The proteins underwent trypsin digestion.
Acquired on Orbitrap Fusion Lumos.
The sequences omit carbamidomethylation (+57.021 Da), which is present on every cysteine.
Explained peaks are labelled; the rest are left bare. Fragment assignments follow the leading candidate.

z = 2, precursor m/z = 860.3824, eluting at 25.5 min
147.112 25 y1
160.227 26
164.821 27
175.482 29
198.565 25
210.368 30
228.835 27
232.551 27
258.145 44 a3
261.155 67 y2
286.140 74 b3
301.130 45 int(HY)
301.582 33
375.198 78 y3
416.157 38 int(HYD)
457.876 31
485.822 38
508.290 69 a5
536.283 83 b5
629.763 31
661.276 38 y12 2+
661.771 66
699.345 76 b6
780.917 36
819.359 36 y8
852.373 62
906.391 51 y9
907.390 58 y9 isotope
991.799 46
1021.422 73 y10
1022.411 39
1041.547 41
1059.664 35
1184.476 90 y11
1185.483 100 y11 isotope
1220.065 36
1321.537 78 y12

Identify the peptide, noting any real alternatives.
N(deam)GLIHYDSGDNSANNK
Match confidence: probable

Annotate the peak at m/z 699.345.
The peak at m/z 699.345 comes from b6, that is, the first 6 residues (NGLIHY), charge 1+.